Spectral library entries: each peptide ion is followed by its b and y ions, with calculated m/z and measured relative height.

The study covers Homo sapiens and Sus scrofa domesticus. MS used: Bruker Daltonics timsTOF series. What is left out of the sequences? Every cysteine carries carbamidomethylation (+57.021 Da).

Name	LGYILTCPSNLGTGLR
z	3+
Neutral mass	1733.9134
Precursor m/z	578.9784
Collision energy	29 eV
n	m/z	rel. int.	assignment
1	334.176	264	b3
2	345.224	254	y3
3	446.272	293	y4
4	447.260	203	b4
5	457.756	446	y9^2
6	503.294	1000	y5
7	560.344	207	b5
8	616.378	362	y6
9	644.838	105	y12^2
10	661.392	170	b6
11	730.421	478	y7
12	817.453	167	y8
13	821.423	196	b7
14	914.505	323	y9
15	1005.507	301	b9
16	1119.550	210	b10

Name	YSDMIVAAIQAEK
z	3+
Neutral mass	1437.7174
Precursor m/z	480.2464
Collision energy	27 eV
n	m/z	rel. int.	assignment
1	251.103	431	b2
2	276.155	126	y2
3	330.190	316	y6^2
4	347.193	345	y3
5	365.708	339	y7^2
6	366.130	988	b3
7	415.243	396	y8^2
8	475.251	362	y4
9	497.170	753	b4
10	588.335	477	y5
11	610.254	443	b5
12	659.372	626	y6
13	709.323	276	b6
14	730.409	1000	y7
15	780.360	368	b7
16	829.478	293	y8
17	942.562	396	y9

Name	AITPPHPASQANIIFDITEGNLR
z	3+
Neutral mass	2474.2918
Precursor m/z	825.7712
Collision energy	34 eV
n	m/z	rel. int.	assignment
1	286.176	302	b3
2	345.182	781	y6^2
3	459.267	688	y4
4	589.314	885	y10^2
5	593.304	1000	b12^2
6	617.341	573	b6
7	645.856	500	y11^2
8	649.846	781	b13^2
9	689.358	688	y6
10	706.388	854	b14^2
11	779.922	708	b15^2
12	802.426	635	y14^2
13	802.442	583	y7
14	837.436	562	b16^2
15	917.469	375	y8
16	1064.537	365	y9
17	1071.558	281	b11
18	1095.569	771	y20^2
19	1146.093	260	y21^2
20	1177.621	229	y10
21	1185.601	229	b12

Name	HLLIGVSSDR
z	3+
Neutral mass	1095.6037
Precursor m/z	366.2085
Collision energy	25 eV
n	m/z	rel. int.	assignment
1	251.150	132	b2
2	290.146	72	y2
3	364.234	264	b3
4	377.178	240	y3
5	464.210	1000	y4
6	477.318	95	b4
7	534.340	134	b5
8	563.278	79	y5
9	620.300	188	y6
10	633.408	25	b6
11	733.384	61	y7

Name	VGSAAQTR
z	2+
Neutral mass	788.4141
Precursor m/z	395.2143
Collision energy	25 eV
n	m/z	rel. int.	assignment
1	315.166	199	b4
2	404.225	542	y3
3	475.262	583	y4
4	546.299	441	y5
5	633.331	1000	y6
6	690.353	986	y7

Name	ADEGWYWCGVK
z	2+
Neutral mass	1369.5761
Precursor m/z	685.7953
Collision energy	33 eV
n	m/z	rel. int.	assignment
1	303.203	563	y3
2	373.135	816	b4
3	463.233	759	y4
4	559.215	506	b5
5	649.313	230	y5
6	722.278	207	b6
7	812.376	1000	y6
8	998.455	782	y7
9	1055.477	494	y8
10	1068.388	448	b8
11	1184.519	276	y9

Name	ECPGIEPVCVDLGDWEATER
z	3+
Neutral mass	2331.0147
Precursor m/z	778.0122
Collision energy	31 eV
n	m/z	rel. int.	assignment
1	290.081	441	b2
2	387.133	207	b3
3	396.188	469	y6^2
4	453.701	685	y7^2
5	476.246	306	y4
6	538.754	1000	y9^2
7	557.239	423	b5
8	596.267	946	y10^2
9	605.289	910	y5
10	645.802	441	y11^2
11	686.281	901	b6
12	725.817	784	y12^2
13	783.334	640	b7
14	791.368	567	y6
15	823.878	478	y14^2
16	882.403	252	b8
17	888.399	622	y15^2
18	906.395	622	y7
19	963.417	496	y8
20	973.452	81	y17^2
21	1021.978	577	y18^2
22	1042.433	478	b9
23	1076.501	369	y9
24	1101.993	955	y19^2
25	1191.528	162	y10
26	1290.596	225	y11

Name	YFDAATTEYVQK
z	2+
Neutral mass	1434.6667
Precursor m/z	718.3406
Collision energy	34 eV
n	m/z	rel. int.	assignment
1	275.171	333	y2
2	311.139	527	b2
3	426.166	925	b3
4	497.203	764	b4
5	537.303	688	y4
6	568.240	355	b5
7	669.288	1000	b6
8	767.393	731	y6
9	868.441	893	y7
10	939.478	473	y8
11	1010.515	699	y9
12	1125.542	269	y10
13	1272.611	495	y11

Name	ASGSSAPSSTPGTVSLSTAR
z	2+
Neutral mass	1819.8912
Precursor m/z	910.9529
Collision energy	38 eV
n	m/z	rel. int.	assignment
1	390.162	746	b5
2	461.199	1000	b6
3	634.352	702	y6
4	833.364	328	b10
5	834.468	985	y8
6	988.542	911	y10
7	1187.554	134	b14
8	1360.707	358	y14
9	1387.670	746	b16

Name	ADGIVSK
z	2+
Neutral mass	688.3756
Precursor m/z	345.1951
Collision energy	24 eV
n	m/z	rel. int.	assignment
1	234.145	563	y2
2	333.213	718	y3
3	357.177	825	b4
4	503.319	1000	y5
5	618.346	787	y6

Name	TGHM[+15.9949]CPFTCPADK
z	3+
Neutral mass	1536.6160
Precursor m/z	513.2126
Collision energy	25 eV
n	m/z	rel. int.	assignment
1	262.140	768	y2
2	430.230	727	y4
3	443.171	1000	b4
4	474.689	838	b8^2
5	548.234	525	y9^2
6	590.260	616	y5
7	603.201	818	b5
8	691.308	828	y6
9	838.376	455	y7
10	847.323	283	b7
11	935.429	808	y8
12	948.370	263	b8
13	1379.554	91	y11

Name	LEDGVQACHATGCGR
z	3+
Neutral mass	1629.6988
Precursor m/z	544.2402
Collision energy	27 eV
n	m/z	rel. int.	assignment
1	449.193	575	y4
2	550.240	317	y5
3	559.235	1000	y10^2
4	608.769	408	y11^2
5	621.277	508	y6
6	637.280	633	y12^2
7	694.793	808	y13^2
8	700.290	742	b13^2
9	758.336	358	y7
10	759.315	625	y14^2
11	918.367	250	y8

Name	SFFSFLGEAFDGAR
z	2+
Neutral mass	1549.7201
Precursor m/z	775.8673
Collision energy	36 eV
n	m/z	rel. int.	assignment
1	235.108	768	b2
2	303.178	313	y3
3	382.176	424	b3
4	469.208	394	b4
5	565.273	636	y5
6	636.310	354	y6
7	729.361	232	b6
8	765.353	475	y7
9	786.382	404	b7
10	822.374	1000	y8
11	935.458	657	y9
12	1082.526	424	y10
13	1169.559	344	y11

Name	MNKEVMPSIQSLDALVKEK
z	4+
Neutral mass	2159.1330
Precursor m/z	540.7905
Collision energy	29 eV
n	m/z	rel. int.	assignment
1	276.155	384	y2
2	374.186	253	b3
3	401.737	553	y7^2
4	404.250	574	y3
5	503.228	626	b4
6	503.319	253	y4
7	565.824	205	y10^2
8	602.297	432	b5
9	616.403	290	y5
10	622.366	363	y11^2
11	687.440	242	y6
12	714.409	347	y13^2
13	733.337	1000	b6
14	802.467	416	y7
15	915.551	295	y8
16	917.422	221	b8
17	1030.506	268	b9
18	1130.642	142	y10